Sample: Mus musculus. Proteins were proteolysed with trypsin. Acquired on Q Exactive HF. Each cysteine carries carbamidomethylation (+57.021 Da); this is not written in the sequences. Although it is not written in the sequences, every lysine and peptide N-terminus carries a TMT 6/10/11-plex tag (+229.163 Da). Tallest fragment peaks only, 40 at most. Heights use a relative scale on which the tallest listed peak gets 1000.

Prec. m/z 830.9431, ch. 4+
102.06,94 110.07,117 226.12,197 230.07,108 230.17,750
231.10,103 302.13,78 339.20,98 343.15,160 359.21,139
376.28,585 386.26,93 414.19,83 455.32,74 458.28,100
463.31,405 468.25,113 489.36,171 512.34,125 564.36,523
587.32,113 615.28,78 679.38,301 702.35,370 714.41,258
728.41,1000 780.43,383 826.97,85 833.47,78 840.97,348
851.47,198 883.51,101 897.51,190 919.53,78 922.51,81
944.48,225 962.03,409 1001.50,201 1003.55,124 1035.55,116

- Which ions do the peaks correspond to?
  728.41 b9++ | 230.17 cleaved tag | 376.28 y1 | 564.36 y3 | 962.03 b13++ | 463.31 y2 | 780.43 y5 | 702.35 b4 | 840.97 b11++ | 679.38 y4 | 944.48 b6 | 1001.50 b7 | 851.47 y6 | 226.12 int PQ | 897.51 b12++ | 359.21 b1 | 512.34 int GPK | 1035.55 b14++ | 468.25 int PQLE | 587.32 b3 | 231.10 int TE | 458.28 b2 | 339.20 int PQL | 102.06 imm. E | 922.51 y7 | 302.13 int TEA | 615.28 int PQLEM(ox) | 455.32 int PK

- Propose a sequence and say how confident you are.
  EVEDELGPKPQLEM(ox)VTEAATDTSK
Confidence in the match: 0.99
Lower-ranked matches: n/a

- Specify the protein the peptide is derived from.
  Lon protease homolog, mitochondrial (Lonp1, Q8CGK3), residues 234 to 257.

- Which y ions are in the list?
  y1, y2, y3, y4, y5, y6 and y7.